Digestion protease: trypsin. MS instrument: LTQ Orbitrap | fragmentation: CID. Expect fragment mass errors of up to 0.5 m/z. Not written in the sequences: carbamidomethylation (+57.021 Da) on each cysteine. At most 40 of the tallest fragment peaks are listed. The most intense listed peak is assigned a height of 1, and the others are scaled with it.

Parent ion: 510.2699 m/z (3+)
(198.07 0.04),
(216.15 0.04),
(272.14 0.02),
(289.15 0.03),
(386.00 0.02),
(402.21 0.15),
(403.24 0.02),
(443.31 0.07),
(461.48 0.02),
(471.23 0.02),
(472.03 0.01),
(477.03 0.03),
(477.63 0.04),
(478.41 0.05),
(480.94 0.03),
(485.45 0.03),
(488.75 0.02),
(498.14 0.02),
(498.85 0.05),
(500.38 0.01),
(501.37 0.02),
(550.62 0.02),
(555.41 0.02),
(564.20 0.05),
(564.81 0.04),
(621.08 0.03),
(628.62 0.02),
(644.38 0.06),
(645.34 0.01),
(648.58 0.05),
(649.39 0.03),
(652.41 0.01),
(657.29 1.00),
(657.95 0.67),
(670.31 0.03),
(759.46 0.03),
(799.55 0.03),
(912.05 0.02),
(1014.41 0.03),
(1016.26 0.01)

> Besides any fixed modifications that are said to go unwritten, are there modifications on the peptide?
No modification to report.

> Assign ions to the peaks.
289.15  y2 +NR
402.21  y3 +L
644.38  y5 +EI
759.46  y6 +D
657.29  y11++
216.15  b2 +SK
386.00  b7++
443.31  b8++ +D
1014.41  b9 +E
564.20  b10++ +I
621.08  b11++ +L
198.07  b2-H2O
498.85  b9-H2O++
555.41  b10-H2O++
403.24  y3 M+1
645.34  y5 M+1

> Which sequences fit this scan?
SKPKAEEDEILNR (99%)

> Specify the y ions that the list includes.
y2, y3, y5, y6 and y11.

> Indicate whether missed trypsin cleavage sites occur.
1 left uncut: after K4.